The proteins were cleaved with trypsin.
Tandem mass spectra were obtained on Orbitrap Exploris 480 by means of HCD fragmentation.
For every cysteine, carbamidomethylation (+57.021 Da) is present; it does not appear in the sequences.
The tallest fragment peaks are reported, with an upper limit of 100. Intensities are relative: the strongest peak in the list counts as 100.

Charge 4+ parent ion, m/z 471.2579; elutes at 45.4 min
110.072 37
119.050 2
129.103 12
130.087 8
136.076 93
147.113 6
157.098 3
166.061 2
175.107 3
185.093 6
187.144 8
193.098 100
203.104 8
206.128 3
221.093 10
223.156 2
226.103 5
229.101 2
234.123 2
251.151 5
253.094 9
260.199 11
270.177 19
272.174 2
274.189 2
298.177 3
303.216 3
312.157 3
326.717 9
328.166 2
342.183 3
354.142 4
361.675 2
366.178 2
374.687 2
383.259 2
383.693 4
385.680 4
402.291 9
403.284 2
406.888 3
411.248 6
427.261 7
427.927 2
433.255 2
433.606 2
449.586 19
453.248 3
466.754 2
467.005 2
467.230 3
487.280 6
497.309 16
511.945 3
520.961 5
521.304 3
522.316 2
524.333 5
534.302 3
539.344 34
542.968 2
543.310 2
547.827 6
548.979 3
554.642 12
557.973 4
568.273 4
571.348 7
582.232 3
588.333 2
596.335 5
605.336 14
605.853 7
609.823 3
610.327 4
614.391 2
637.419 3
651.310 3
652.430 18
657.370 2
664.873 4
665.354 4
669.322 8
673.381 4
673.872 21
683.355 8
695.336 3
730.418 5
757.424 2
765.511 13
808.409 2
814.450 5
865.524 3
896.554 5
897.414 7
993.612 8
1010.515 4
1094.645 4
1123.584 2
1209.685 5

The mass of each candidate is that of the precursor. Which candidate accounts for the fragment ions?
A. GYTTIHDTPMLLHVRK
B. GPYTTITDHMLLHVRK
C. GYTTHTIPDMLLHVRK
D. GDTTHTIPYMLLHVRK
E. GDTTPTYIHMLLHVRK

Option A. The counts of b and y ions that match are 22 for A, 9 for B, 14 for C, 9 for D and 9 for E.

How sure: 99%
Fragment ions: Imm-H (110.072) | y1-H2O (129.103) | y1-NH3 (130.087) | Imm-Y (136.076) | y1 (147.113) | internal TT-CO (175.107) | internal TT-H2O (185.093) | a2 (193.098) | internal TT (203.104) | b2 (221.093) | internal IH-CO (223.156) | internal PM (229.101) | internal IH (251.151) | internal HD (253.094) | y4 2+ (270.177) | y2 (303.216) | y5 2+ (326.717) | b6-H2O 2+ (328.166) | internal PML (342.183) | internal HDT (354.142) | internal IHD (366.178) | y6 2+ (383.259) | b7-H2O 2+ (385.680) | y11 3+ (449.586) | internal TTIH (453.248) | p-H2O 4+ (466.754) | p-NH3 4+ (467.005) | internal TIHD (467.230) | y12 3+ (487.280) | y8 2+ (497.309) | y13 3+ (520.961) | y4-NH3 (522.316) | y4 (539.344) | y9 2+ (547.827) | y14 3+ (554.642) | y10-H2O 2+ (596.335) | y10 2+ (605.336) | y5 (652.430) | y11-H2O 2+ (664.873) | y11-NH3 2+ (665.354) | y11 2+ (673.872) | y12 2+ (730.418) | y6 (765.511) | y7 (896.554) | y8 (993.612) | y9 (1094.645) | y10 (1209.685)